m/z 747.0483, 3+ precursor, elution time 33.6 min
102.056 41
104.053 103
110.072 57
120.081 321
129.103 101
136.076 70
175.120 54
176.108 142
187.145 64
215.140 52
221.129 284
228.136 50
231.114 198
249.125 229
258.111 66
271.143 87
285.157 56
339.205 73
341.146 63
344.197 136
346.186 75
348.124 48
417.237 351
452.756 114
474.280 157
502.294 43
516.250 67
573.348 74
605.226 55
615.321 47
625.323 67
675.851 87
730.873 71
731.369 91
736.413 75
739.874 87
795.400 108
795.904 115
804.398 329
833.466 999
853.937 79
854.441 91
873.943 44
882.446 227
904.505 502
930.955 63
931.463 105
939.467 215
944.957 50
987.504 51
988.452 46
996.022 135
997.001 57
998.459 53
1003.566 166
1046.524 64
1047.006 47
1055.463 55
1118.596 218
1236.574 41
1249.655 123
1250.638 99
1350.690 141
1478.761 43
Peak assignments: none
Putative peptide: none found

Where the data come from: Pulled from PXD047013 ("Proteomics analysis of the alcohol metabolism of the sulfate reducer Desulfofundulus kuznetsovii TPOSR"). The sample originates from Desulfofundulus sp. TPOSR. The sample: strain: TPOSR (DSM 110707); genome: GCF_011393055.1; material: cells; treatment: lactate (20 mM) as electron donor; time: mid-exponential phase. For digestion, trypsin was used. Which instrument and fragmentation? Orbitrap Exploris 480 and HCD.